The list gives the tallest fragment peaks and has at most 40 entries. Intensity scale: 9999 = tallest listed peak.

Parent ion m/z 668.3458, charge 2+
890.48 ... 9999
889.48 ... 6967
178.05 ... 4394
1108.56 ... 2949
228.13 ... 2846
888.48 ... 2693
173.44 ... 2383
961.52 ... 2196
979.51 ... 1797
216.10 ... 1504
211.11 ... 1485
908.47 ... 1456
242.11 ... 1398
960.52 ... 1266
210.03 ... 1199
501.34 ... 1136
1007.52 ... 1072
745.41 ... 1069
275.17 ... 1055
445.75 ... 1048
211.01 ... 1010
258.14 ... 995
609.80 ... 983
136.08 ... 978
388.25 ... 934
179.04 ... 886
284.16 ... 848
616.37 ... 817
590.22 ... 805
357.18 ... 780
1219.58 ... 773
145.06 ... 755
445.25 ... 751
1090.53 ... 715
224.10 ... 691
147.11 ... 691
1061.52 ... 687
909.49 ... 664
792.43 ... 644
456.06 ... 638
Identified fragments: {"y1": 147.11, "y2": 275.17, "y3": 388.25, "y4": 501.34, "y5": 616.37, "y6": 745.41, "y7": 908.47, "y8": 979.51, "y9": 1108.56, "b2": 228.13, "b3": 357.18, "b9": 1061.52, "y2-NH3": 258.14, "y9-H2O": 1090.53, "y10-NH3": 1219.58, "y10-H2O 2+": 609.80, "b2-NH3": 211.11, "immonium Y": 136.08}
Best candidate: VQEAYEDLLQK [99%]
Elemental formula: C59H94N14O21 | Theoretical neutral mass: 1334.6718 Da | Error: +3.9 ppm | Bonds covered: 9 of 10 | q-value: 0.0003 | Source protein: X-linked retinitis pigmentosa GTPase regulator-interacting protein 1 (Rpgrip1, Q9EPQ2) | Protein positions: 261-271 | Neutral mass: 1334.677 Da

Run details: Sample source (organism): Mus musculus. Experimental condition: material: testis lysate; treatment: SLX/SLXL1 antibody immunoprecipitation. enzyme=trypsin. Fragmentation type: HCD.